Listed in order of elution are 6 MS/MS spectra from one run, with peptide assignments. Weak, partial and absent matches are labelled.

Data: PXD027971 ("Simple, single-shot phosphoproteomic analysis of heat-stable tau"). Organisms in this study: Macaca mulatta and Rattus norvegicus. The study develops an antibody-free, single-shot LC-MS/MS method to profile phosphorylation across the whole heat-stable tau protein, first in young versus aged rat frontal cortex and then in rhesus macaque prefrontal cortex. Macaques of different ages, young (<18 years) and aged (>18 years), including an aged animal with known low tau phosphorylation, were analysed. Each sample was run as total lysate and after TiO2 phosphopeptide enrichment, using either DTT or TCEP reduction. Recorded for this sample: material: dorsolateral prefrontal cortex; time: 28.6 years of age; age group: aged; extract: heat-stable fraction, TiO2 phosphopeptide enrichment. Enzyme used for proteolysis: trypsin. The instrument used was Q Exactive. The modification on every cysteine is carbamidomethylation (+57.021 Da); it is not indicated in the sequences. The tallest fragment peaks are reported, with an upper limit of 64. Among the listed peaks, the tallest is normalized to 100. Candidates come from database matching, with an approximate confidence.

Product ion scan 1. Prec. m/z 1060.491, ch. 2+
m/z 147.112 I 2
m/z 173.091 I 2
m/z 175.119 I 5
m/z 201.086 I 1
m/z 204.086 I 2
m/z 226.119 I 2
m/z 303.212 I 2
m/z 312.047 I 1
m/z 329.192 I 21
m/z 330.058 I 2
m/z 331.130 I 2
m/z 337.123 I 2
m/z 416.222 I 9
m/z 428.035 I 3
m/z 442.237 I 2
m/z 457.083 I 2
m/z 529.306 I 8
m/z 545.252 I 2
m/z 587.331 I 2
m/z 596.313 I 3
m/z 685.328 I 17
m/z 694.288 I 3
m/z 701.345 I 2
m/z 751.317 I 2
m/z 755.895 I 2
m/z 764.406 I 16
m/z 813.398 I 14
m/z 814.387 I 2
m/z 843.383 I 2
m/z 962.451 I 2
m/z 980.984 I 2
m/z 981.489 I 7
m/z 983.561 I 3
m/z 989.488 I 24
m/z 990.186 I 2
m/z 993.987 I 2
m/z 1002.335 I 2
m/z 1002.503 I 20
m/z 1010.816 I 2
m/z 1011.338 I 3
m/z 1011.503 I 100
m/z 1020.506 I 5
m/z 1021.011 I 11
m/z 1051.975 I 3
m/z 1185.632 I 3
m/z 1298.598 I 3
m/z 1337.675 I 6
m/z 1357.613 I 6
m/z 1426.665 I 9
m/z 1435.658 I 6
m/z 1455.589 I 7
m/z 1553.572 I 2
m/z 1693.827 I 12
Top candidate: RVGEQDSAPTQEKPTS[+79.9663]PGR (0.50) / RVGEQDSAPTQEKPT[+79.9663]SPGR (0.40)
Matched peaks under the best match: 175.119 -> y1; 329.192 -> y3; 694.288 -> y6; 1435.658 -> y13; 442.237 -> b4; 685.328 -> b6; 843.383 -> b8; 1298.598 -> b12; 1426.665 -> b13; 596.313 -> y6-H3PO4; 1337.675 -> y13-H3PO4; 1693.827 -> b16-H3PO4; 1011.503 -> parent-H3PO4(2+); 1051.975 -> parent-NH3(2+)

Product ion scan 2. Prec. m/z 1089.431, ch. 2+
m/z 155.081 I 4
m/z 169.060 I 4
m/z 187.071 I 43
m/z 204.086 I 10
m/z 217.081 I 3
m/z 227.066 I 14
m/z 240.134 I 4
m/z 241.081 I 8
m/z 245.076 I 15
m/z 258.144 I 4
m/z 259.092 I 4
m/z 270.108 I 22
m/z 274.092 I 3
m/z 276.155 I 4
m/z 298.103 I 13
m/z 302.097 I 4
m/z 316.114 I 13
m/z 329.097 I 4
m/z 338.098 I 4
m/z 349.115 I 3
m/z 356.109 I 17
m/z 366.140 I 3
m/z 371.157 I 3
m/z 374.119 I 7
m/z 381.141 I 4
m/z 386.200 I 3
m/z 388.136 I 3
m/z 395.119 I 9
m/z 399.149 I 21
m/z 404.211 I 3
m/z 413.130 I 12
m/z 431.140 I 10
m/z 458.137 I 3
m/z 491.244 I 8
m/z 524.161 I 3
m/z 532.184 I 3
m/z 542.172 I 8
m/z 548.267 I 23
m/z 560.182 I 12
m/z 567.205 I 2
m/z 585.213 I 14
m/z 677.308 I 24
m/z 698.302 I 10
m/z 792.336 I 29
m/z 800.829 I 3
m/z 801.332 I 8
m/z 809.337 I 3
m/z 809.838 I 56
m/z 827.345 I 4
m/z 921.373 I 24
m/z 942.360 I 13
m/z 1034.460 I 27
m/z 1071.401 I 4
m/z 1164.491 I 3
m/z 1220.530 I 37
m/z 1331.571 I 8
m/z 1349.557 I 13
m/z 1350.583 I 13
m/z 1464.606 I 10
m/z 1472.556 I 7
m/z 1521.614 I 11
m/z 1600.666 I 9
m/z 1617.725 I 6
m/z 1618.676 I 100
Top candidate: EDEGEPGDEGQLEDEGSQEK at M+1 (0.90)
Matched peaks: 276.155 -> y2; 404.211 -> y3; 491.244 -> y4; 548.267 -> y5; 677.308 -> y6; 792.336 -> y7; 921.373 -> y8; 1034.460 -> y9; 809.337 -> y15(2+); 245.076 -> b2; 374.119 -> b3; 431.140 -> b4; 560.182 -> b5; 258.144 -> y2-H2O; 386.200 -> y3-H2O; 1600.666 -> y15-NH3; 800.829 -> y15-NH3(2+); 227.066 -> b2-H2O; 356.109 -> b3-H2O; 413.130 -> b4-H2O; 542.172 -> b5-H2O; 217.081 -> a2; 532.184 -> a5; 270.108 -> internal PGD; 298.103 -> internal EGE-H2O; 302.097 -> internal DEG; 316.114 -> internal EGE; 399.149 -> internal EPGD; 801.332 -> y15-NH3(2+) iso1; 809.838 -> y15(2+) iso1

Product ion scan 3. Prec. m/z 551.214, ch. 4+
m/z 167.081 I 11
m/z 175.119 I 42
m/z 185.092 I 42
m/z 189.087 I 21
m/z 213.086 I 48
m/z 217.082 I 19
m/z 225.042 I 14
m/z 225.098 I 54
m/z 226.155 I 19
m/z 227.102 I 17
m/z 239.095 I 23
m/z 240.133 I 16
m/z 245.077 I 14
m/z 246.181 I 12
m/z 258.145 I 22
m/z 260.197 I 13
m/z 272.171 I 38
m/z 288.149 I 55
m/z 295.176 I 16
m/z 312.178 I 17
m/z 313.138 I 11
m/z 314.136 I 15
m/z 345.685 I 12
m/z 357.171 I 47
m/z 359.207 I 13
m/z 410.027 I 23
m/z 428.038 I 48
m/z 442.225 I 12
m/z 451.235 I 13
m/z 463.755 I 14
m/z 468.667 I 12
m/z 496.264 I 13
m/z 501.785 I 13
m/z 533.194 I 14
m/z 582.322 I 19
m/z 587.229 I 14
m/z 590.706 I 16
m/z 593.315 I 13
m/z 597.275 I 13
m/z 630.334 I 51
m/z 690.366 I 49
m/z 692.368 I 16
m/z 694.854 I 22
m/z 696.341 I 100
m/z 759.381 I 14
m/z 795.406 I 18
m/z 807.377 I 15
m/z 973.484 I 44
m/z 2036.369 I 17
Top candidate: SHSHQDEDEDEVVS[+79.9663]SEHR (0.55) / SHSHQDEDEDEVVSS[+79.9663]EHR (0.40)
Matched peaks under the best match: 175.119 -> y1; 312.178 -> y2; 225.098 -> b2; 468.667 -> b8(2+); 533.194 -> b9(2+); 590.706 -> b10(2+); 597.275 -> y5-H3PO4; 696.341 -> y6-H3PO4; 795.406 -> y7-H3PO4

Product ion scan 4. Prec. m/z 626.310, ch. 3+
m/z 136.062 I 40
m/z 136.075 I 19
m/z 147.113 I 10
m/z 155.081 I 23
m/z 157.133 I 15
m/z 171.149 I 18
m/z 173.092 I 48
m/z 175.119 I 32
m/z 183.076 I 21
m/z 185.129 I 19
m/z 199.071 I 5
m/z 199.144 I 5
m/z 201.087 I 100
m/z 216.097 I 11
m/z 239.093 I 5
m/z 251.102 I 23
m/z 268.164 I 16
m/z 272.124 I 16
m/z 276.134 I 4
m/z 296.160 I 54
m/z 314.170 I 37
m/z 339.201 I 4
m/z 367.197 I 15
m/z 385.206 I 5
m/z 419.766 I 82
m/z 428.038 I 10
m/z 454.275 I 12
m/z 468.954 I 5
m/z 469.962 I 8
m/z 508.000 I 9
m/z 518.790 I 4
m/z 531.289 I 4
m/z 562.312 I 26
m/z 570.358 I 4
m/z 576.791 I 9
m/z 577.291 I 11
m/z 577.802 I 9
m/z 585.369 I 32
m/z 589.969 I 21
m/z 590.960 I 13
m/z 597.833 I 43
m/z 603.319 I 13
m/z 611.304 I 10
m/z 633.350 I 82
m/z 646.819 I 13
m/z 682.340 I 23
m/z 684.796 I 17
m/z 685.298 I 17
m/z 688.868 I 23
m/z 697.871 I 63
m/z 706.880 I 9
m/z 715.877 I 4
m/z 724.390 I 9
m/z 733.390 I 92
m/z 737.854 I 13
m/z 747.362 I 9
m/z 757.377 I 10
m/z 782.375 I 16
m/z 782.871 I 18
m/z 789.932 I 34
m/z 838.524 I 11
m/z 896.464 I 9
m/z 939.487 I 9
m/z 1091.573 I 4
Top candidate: EALAEAASES[+79.9663]PRPTLVR (0.98)
Matched peaks: 175.119 -> y1; 585.369 -> y5; 838.524 -> y7; 419.766 -> y7(2+); 611.304 -> y10(2+); 646.819 -> y11(2+); 682.340 -> y12(2+); 782.375 -> y14(2+); 201.087 -> b2; 314.170 -> b3; 385.206 -> b4; 454.275 -> y8-H3PO4(2+); 518.790 -> y9-H3PO4(2+); 562.312 -> y10-H3PO4(2+); 597.833 -> y11-H3PO4(2+); 633.350 -> y12-H3PO4(2+); 697.871 -> y13-H3PO4(2+); 737.854 -> y13-H2O(2+); 733.390 -> y14-H3PO4(2+); 789.932 -> y15-H3PO4(2+); 183.076 -> b2-H2O; 296.160 -> b3-H2O; 367.197 -> b4-H2O; 173.092 -> a2; 157.133 -> internal AL-CO; 185.129 -> internal AL; 272.124 -> internal AEA; 782.871 -> y14(2+) iso1

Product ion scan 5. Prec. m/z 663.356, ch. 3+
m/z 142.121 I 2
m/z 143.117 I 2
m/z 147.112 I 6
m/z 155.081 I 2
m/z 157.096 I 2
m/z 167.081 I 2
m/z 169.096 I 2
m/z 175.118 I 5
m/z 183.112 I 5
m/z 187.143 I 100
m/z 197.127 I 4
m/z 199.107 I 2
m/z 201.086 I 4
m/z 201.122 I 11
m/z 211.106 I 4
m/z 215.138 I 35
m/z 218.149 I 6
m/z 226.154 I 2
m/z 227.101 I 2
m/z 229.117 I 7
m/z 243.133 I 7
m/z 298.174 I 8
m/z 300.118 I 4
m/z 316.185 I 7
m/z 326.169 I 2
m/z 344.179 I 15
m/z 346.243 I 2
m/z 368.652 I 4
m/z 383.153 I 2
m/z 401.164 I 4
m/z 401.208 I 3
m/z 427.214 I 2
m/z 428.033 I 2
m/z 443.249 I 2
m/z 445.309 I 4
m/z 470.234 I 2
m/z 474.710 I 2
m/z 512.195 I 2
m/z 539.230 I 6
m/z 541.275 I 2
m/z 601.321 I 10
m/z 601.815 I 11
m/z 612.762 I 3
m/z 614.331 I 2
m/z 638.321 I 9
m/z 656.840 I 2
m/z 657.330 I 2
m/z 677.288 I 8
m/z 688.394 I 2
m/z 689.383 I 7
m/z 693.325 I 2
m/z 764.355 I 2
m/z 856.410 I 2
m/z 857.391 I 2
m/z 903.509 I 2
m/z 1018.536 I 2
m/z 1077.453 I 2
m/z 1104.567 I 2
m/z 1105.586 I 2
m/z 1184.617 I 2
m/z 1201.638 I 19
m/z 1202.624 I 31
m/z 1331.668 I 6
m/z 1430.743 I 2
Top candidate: TITLEVEPSDTIENVKAK at M+1 (0.75) / TITLEVKPSDTNEDVKAK (0.15)
Matched peaks under the best match: 147.112 -> y1; 218.149 -> y2; 346.243 -> y3; 445.309 -> y4; 688.394 -> y6; 1201.638 -> y11; 601.321 -> y11(2+); 215.138 -> b2; 316.185 -> b3; 201.122 -> y2-NH3; 443.249 -> y8-NH3(2+); 1184.617 -> y11-NH3; 656.840 -> y12-H2O(2+); 657.330 -> y12-NH3(2+); 197.127 -> b2-H2O; 298.174 -> b3-H2O; 187.143 -> a2; 199.107 -> internal EP-CO; 211.106 -> internal EV-H2O; 227.101 -> internal EP; 229.117 -> internal EV; 243.133 -> internal LE; 300.118 -> internal PSD; 326.169 -> internal VEP; 344.179 -> internal TLE; 401.164 -> internal PSDT

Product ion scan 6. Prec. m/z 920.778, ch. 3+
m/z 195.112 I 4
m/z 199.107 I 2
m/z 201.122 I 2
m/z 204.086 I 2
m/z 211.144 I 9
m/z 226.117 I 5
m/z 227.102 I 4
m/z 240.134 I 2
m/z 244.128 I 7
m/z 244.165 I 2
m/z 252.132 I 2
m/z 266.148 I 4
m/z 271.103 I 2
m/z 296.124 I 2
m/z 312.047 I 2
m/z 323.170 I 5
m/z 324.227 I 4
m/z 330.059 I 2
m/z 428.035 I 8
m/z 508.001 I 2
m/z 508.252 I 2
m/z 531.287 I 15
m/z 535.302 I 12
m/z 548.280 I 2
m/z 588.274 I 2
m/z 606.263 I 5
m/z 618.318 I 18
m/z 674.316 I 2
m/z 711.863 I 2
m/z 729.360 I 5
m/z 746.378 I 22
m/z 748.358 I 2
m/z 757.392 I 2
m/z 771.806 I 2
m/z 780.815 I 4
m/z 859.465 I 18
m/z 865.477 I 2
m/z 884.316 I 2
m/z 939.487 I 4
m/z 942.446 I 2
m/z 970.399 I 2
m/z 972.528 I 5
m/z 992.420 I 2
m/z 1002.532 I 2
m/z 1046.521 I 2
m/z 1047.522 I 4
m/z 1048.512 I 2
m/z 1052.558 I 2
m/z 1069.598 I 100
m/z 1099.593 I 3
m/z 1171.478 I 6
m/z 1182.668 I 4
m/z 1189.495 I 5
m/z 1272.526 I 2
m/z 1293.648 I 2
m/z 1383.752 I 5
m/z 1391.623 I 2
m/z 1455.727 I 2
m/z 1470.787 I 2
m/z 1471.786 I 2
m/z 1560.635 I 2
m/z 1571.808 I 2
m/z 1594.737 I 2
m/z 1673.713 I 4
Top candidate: SSQPHS[+79.9663]PTSSLTSGGSLPLLQSPASTR (0.65) / SS[+79.9663]QPHSPTSSLTSGGSLPLLQSPASTR (0.10)
Matched peaks under the best match: 531.287 -> y5; 266.148 -> y5(2+); 618.318 -> y6; 746.378 -> y7; 859.465 -> y8; 1069.598 -> y10; 535.302 -> y10(2+); 1182.668 -> y11; 1383.752 -> y14; 1470.787 -> y15; 1189.495 -> b11; 729.360 -> y7-NH3; 1052.558 -> y10-NH3; 606.263 -> b6-H3PO4; 884.316 -> b8-H2O; 1171.478 -> b11-H2O; 1272.526 -> b12-H2O; 1560.635 -> b16-H2O; 780.815 -> b16-H2O(2+); 1673.713 -> b17-H2O; 199.107 -> internal PT; 201.122 -> internal SL; 211.144 -> internal LP; 226.117 -> internal QP; 324.227 -> internal LPL; 1471.786 -> y15 iso1